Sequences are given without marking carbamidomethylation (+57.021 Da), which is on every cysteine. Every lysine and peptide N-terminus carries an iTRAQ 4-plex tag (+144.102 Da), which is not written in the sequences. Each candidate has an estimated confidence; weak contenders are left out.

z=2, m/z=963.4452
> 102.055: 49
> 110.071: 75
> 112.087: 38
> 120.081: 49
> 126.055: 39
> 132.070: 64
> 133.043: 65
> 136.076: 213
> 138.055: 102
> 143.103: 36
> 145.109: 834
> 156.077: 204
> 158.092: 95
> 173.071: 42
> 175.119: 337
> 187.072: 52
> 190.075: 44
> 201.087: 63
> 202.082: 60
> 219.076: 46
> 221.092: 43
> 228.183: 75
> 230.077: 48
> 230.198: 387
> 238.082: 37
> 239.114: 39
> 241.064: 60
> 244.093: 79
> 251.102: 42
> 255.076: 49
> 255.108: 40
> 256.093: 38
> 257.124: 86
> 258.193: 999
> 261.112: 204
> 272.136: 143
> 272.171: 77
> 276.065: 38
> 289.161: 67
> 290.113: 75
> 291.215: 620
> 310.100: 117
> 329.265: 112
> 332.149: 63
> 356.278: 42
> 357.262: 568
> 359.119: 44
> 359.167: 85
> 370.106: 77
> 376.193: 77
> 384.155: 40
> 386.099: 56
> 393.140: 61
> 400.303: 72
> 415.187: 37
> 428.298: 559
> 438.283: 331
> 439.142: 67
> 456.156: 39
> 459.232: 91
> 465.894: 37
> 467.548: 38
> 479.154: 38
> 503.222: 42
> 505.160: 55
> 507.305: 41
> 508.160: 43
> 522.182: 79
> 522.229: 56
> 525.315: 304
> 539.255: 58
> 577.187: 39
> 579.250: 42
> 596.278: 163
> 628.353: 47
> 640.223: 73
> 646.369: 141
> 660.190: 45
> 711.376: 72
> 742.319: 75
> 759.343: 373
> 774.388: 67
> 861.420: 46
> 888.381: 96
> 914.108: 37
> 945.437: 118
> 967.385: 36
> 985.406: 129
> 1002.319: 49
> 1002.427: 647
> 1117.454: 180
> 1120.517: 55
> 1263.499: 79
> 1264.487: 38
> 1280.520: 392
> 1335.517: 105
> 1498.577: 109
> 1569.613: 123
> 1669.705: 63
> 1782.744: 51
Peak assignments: y_1 +R 175.119; y_2 +N 289.161; y_3 +S 376.193; y_4 +Y 539.255; y_5 +G 596.278; y_6 +Y 759.343; y_7 +E 888.381; y_8 +N 1002.427; y_9 +D 1117.454; y_10 +Y 1280.520; y_11 +W[Dioxidation] 1498.577; y_12 +A 1569.613; b_1 +L 258.193; b_2 +V 357.262; b_3 +A 428.298; b_4 +W[Dioxidation] 646.369; y_1-NH3 158.092; y_2-NH3 272.136; y_3-NH3 359.167; y_4-NH3 522.229; y_5-NH3 579.250; y_6-NH3 742.319; y_8-NH3 985.406; y_10-NH3 1263.499; b_4-H2O 628.353; a_1 230.198; a_2 329.265; a_3 400.303; internal SN 202.082; internal YG 221.092; internal DN 230.077; internal NE 244.093; internal YS 251.102; internal AW[Dioxidation] 290.113; internal DNE 359.119; internal YGY 384.155; internal YDN 393.140; internal YDNE 522.182; imm E 102.055; imm R-NH3 112.087; imm Y 136.076; intact tag 145.109
First choice: LVAW[Dioxidation]YDNEYGYSNR - high
Modified residues: dioxidation on W4
Formula: C84[13C]3H120N21[15N]O28
Monoisotopic mass: 1924.8713 Da
Precursor error: +2.3 ppm
Bonds covered: 13 of 13
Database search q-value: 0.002
Protein match: Glyceraldehyde-3-phosphate dehydrogenase, testis-specific (Gapdhs, Q64467)
Residues: 414-427
Measured neutral mass: 1924.876 Da

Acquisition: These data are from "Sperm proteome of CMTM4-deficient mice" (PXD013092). Material from Mus musculus was analysed. Sample conditions: material: sperm; itraq mix: Cmtm4 knockout and wild type. Proteins were proteolysed with trypsin. Spectra were acquired on Q Exactive.